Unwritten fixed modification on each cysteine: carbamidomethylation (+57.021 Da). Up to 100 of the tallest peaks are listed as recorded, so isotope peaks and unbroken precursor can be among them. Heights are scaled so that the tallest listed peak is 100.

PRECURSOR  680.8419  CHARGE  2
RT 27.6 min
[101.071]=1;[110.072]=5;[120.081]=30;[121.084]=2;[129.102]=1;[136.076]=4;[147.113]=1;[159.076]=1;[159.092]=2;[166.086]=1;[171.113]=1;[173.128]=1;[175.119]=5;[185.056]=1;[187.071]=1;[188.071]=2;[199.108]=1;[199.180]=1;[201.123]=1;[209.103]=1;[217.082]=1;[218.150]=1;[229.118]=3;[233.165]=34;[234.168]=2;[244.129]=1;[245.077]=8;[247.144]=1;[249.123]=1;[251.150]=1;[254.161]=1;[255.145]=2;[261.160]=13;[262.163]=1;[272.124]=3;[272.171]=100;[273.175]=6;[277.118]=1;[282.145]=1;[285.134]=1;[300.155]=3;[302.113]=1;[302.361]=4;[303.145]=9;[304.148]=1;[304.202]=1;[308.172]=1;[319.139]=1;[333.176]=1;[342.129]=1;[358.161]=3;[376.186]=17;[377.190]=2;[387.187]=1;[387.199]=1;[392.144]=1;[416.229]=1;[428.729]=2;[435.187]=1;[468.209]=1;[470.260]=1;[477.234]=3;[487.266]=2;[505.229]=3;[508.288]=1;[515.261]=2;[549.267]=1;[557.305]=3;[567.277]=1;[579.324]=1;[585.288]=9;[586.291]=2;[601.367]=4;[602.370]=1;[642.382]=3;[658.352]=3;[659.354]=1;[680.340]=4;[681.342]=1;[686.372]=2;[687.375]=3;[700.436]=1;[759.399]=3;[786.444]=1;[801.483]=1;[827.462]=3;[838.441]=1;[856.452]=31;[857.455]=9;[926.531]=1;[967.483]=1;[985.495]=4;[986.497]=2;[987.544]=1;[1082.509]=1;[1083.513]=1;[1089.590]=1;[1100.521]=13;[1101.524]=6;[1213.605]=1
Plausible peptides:
#1 FLDEPTTGLDPR (99%)
PTMs: none
Formula: C60H93N15O21
Theoretical neutral mass: 1359.6670 Da
Error: +1.6 ppm
Matched intensity: 80%
Cleavage: one end was not made by the enzyme
Explained peaks:
ion	m/z
imm(F)	120.081
imm(F) M+1	121.084
internal TG	159.076
internal GL	171.113
y1	175.119
internal PT	199.108
internal LD-CO	201.123
internal DE-CO	217.082
internal LD	229.118
a2	233.165
a2 M+1	234.168
internal DE	245.077
y2-H2O	254.161
y2-NH3	255.145
b2	261.160
b2 M+1	262.163
y2	272.171
y2 M+1	273.175
internal PTT-H2O	282.145
internal PTT	300.155
internal DEP	342.129
internal LDE	358.161
b3	376.186
b3 M+1	377.190
internal TGLD	387.187
y3	387.199
y8++	428.729
internal PTTGL	470.260
a4	477.234
b4	505.229
y5	557.305
internal PTTGLD	585.288
internal PTTGLD M+1	586.291
y6	658.352
y6 M+1	659.354
y7	759.399
y8-H2O	838.441
y8	856.452
y8 M+1	857.455
y9-H2O	967.483
y9	985.495
y9 M+1	986.497
y10-H2O	1082.509
y10-H2O M+1	1083.513
y10	1100.521
y10 M+1	1101.524
y11	1213.605

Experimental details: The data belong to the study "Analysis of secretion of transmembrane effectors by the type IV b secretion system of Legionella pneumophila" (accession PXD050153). The sample derives from Legionella pneumophila. Enzymatic digestion was performed using trypsin. Fragmentation was carried out by HCD, with Q Exactive as the instrument.